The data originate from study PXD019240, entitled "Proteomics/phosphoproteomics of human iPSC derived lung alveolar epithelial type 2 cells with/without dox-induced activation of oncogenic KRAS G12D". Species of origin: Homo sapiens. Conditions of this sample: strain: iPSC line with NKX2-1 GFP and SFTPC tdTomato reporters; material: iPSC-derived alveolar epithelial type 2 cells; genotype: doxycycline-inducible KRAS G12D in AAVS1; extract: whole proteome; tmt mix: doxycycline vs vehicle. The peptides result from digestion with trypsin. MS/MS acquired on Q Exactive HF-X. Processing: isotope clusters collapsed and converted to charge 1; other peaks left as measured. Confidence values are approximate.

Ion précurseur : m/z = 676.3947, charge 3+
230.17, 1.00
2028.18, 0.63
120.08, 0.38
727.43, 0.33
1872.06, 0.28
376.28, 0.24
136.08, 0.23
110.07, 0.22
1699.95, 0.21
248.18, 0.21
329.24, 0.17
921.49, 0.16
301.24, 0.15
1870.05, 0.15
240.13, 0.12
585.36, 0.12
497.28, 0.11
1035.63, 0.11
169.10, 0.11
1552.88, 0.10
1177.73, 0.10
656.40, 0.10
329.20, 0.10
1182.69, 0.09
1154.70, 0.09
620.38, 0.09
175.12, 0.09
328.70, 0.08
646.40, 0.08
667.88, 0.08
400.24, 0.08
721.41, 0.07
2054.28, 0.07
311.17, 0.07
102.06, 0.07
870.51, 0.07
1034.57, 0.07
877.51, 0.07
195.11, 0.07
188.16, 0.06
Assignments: 102.06 -> imm(E), 120.08 -> imm(F), 230.17 -> whole tag, 301.24 -> a(1), 329.24 -> b(1), 376.28 -> y(1), 721.41 -> b(5), 877.51 -> y(5)-NH3, 921.49 -> b(7), 1034.57 -> b(8), 1177.73 -> y(8)
Best candidate: [TMT6plex]-VFSSAEALVQSFRK[TMT6plex]
Conf.: very likely, 90%
Alternative assignments: n/a
Mods: a TMT 6/10/11-plex tag on the N-terminus and a TMT 6/10/11-plex tag on K14; Chemical formula: C87[13C]8H153N21[15N]2O25; Calculated monoisotopic mass: 2026.1617 Da; Explained intensity: 37%; Protein match: Ubiquitin-protein ligase E3A (UBE3A, Q05086); Species: Homo sapiens; Neutral mass: 2026.162 Da